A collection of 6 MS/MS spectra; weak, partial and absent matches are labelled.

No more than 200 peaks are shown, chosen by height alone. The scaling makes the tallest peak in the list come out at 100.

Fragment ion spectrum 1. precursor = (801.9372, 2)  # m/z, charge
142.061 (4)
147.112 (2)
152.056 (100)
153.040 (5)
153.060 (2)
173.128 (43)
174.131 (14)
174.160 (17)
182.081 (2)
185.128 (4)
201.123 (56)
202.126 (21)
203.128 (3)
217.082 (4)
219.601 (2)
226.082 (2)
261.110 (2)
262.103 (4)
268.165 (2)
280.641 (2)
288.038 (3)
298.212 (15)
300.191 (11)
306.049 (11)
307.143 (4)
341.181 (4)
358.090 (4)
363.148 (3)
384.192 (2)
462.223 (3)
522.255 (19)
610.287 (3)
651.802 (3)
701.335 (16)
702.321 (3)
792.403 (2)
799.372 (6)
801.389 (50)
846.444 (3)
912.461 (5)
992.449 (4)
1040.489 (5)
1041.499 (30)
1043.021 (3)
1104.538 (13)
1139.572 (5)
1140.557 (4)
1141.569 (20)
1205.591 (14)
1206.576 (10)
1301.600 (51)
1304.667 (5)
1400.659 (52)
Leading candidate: LAIVTGGGSGIGQAIC(+57.02)K picked at isotope +1
Confidence: very likely, 85%
Also possible: other [long shot, 15%]
Assigned peaks: b3 = 298.212; y13 = 1205.591; y12 = 1104.538; y14 = 1304.667; y2 = 307.143; b2 = 185.128; y8 = 846.444; y1 = 147.112

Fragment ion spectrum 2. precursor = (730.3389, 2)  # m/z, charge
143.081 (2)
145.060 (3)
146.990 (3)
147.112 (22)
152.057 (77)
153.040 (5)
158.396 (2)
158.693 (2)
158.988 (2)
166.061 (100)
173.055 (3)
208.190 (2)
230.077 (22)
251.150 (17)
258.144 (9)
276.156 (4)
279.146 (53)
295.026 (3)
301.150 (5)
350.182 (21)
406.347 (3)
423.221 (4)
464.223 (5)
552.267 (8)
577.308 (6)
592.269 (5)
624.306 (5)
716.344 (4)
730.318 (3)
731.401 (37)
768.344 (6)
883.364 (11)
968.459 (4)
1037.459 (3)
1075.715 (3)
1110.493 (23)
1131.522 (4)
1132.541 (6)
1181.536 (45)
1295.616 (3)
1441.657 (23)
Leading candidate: (+27.99)-HIANIDSEEFEK
Confidence: very likely, 90%
Mass error: +0.4 ppm
Assigned peaks: b1 = 166.061; b2 = 279.146; y10 = 1181.536; y9 = 1110.493; y1 = 147.112; b3 = 350.182; a2 = 251.150; y7 = 883.364; y2-H2O = 258.144; y4 = 552.267; y6 = 768.344; b5 = 577.308; b4 = 464.223; y3 = 423.221; y2 = 276.156; b9 = 1037.459

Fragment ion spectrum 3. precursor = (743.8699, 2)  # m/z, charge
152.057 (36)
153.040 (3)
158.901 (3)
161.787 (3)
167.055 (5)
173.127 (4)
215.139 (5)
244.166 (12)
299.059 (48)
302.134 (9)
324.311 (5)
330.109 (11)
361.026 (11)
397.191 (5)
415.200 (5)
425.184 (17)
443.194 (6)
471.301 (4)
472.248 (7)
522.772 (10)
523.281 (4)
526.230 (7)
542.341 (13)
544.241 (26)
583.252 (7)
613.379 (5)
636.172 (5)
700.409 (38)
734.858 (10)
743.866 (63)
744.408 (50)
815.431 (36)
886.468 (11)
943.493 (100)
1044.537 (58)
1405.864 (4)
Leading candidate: C(+39.99)VSLTGADSAAARPK
Confidence: likely, 70%
Also possible: other [long shot, 30%]
Assigned peaks: y10 = 943.493; p 2+ = 743.866; y11 = 1044.537; y7 = 700.409; y8 = 815.431; b5 = 544.241; b4-H2O = 425.184; y5 = 542.341; y2 = 244.166; y9 = 886.468; b3 = 330.109; p-H2O 2+ = 734.858; y11 2+ = 522.772; b5-H2O = 526.230; b6-H2O = 583.252; y10 2+ = 472.248; b4 = 443.194; y6 = 613.379; a4 = 415.200; internal LT = 215.139; y4 = 471.301

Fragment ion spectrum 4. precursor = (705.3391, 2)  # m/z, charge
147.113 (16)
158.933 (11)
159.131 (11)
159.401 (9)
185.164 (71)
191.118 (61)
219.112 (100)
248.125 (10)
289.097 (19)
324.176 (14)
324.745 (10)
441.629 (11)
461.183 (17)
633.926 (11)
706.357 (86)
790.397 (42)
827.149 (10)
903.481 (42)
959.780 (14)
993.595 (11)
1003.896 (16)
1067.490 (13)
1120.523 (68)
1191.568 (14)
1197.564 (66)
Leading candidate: FAAGC(+57.02)LDINSS(+27.99)VK
Confidence: long shot, 20%
Also possible: FAAGC(+57.02)LDINS(+27.99)SVK [long shot, 20%]; other [toss-up, 60%]
The doubt is over which residue is modified.
Assigned peaks (first sequence): b2 = 219.112; y10 = 1120.523; a2 = 191.118; y8 = 903.481; y7 = 790.397; internal AGC(+57.02) = 289.097; y1 = 147.113; y11 = 1191.568

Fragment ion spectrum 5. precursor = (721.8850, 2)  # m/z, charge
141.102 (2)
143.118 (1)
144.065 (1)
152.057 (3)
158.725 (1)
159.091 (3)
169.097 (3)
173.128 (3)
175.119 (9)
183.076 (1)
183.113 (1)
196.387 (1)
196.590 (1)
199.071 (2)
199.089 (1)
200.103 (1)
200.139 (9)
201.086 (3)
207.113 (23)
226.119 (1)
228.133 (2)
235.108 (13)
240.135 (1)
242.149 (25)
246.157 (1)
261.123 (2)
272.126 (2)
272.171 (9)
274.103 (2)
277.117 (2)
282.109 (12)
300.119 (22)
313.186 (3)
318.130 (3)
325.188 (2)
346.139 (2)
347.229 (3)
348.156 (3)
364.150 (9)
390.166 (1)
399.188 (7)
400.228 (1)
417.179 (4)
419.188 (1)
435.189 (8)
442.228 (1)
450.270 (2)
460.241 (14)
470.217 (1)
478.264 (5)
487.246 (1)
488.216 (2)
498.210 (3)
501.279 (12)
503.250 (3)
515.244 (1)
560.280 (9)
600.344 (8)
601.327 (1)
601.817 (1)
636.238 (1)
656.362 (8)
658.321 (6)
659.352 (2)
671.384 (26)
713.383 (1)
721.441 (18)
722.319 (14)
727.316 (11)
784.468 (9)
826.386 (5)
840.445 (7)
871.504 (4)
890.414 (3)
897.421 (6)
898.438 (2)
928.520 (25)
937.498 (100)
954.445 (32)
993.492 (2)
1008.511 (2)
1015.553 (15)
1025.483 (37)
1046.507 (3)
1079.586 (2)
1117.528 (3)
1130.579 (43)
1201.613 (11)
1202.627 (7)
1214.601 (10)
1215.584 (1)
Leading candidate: AGIAN(+0.98)SGSIAVTQPR
Confidence: near certain, 99%
Mass error: +2.0 ppm
Assigned peaks: y11 = 1130.579; y6 = 671.384; y9 = 928.520; b3 = 242.149; y10 = 1015.553; y4 = 501.279; y12 = 1201.613; y1 = 175.119; y2 = 272.171; y7 = 784.468; y5 = 600.344; y12 isotope = 1202.627; b10-NH3 = 826.386; y8 = 871.504; b4 = 313.186; internal AN(+0.98)S = 274.103; y3 = 400.228; b6 = 515.244

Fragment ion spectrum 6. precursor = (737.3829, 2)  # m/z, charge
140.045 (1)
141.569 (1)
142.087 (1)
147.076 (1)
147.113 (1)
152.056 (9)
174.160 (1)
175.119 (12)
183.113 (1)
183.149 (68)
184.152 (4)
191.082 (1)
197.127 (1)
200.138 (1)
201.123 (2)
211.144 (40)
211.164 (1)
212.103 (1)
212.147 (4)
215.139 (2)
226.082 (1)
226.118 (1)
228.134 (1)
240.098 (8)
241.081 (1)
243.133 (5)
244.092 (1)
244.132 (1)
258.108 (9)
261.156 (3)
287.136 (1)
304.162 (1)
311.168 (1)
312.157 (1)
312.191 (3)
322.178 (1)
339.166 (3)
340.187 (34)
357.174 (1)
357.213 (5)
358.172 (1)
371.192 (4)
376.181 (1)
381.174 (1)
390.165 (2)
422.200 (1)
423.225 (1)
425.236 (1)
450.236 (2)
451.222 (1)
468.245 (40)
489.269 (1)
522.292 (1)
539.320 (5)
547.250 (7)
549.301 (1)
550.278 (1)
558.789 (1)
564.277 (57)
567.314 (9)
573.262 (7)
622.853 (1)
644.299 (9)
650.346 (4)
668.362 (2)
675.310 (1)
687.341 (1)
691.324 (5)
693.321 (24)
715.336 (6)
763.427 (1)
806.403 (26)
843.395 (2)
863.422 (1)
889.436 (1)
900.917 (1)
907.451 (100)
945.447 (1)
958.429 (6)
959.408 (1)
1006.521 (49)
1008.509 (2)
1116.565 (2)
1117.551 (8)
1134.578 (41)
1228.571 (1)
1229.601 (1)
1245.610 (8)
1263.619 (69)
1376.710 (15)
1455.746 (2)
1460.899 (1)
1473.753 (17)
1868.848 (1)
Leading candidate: PLEQVTLEPYER
Confidence: near certain, 99%
Mass error: +0.1 ppm
Assigned peaks: y7 = 907.451; y10 = 1263.619; a2 = 183.149; y4 = 564.277; y8 = 1006.521; y9 = 1134.578; b2 = 211.144; b4 = 468.245; b3 = 340.187; y6 = 806.403; y5 = 693.321; p = 1473.753; y11 = 1376.710; y1 = 175.119; b5 = 567.314; internal EQ = 258.108; y10-H2O = 1245.610; y9-NH3 = 1117.551; internal EQ-H2O = 240.098; y4-NH3 = 547.250; a5 = 539.320; internal LE = 243.133; a2 isotope = 184.152; b2 isotope = 212.147; internal LEQ = 371.192; b6-H2O = 650.346; a3 = 312.191; internal EQV-H2O = 339.166; internal TL = 215.139; b4-H2O = 450.236; y9-H2O = 1116.565; b6 = 668.362; internal VT = 201.123; internal EPY = 390.165; y5-H2O = 675.310; internal QV-CO = 200.138; y7-H2O = 889.436; internal VT-H2O = 183.113; internal QV = 228.134; b3-H2O = 322.178; y2 = 304.162; b4-NH3 = 451.222; internal TL-H2O = 197.127; b7-H2O = 763.427; b5-H2O = 549.301; internal EQV = 357.174; y2-NH3 = 287.136; y9-H2O 2+ = 558.789

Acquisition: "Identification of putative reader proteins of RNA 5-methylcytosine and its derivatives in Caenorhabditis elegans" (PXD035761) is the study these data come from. Organism(s): Caenorhabditis elegans. Cleavage enzyme: trypsin. The experiment used Q Exactive as its mass spectrometer. The peak lists were processed by MaxQuant, which moves fragments of known charge to their 1+ m/z.